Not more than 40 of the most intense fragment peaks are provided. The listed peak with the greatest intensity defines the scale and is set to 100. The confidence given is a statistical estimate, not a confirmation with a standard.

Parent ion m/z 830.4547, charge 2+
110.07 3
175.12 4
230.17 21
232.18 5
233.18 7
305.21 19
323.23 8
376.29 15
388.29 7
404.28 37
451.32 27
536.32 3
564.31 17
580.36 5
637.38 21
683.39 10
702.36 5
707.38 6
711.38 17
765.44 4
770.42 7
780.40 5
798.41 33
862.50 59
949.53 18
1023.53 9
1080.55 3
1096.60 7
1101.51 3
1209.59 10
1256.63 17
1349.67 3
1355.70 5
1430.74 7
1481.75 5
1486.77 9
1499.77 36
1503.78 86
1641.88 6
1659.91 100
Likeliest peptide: (+304.21)-VC(+57.02)FSPQGEK(+304.21)
Estimated confidence: confident, 99%
Other possibilities: none
Formula: C61[13C]14H120N14[15N]4O21S
Monoisotopic mass: 1658.8947 Da
Error: +0.1 ppm
Cleavages seen: 8 of 8
Protein: Atrial natriuretic peptide-converting enzyme-like (LOC103060815, A0A9F5IZW1)
Residues: 279-287
Observed mass: 1658.895 Da
Residues whose order the peaks leave open: none
Assignments:
| m/z | ion |
|---|---|
| 305.21 | tag ion |
| 376.29 | a1 |
| 404.28 | b1 |
| 451.32 | y1 |
| 536.32 | a2 |
| 564.31 | b2 |
| 580.36 | y2 |
| 637.38 | y3 |
| 683.39 | a3 |
| 711.38 | b3 |
| 765.44 | y4 |
| 770.42 | a4 |
| 780.40 | b4-H2O |
| 798.41 | b4 |
| 862.50 | y5 |
| 949.53 | y6 |
| 1023.53 | b6 |
| 1080.55 | b7 |
| 1096.60 | y7 |
| 1209.59 | b8 |
| 1256.63 | y8 |
| 1659.91 | p |

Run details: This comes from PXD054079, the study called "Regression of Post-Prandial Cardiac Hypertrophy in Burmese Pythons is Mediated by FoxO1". This sample is of Python bivittatus origin. Experimental condition: material: heart ventricle tissue; mixed: pooled feeding timepoints (TMT multiplex). Digestion was done with trypsin. Instrument | Q Exactive HF-X. Fragment peaks have been charge-reduced to 1+ wherever their charge could be determined.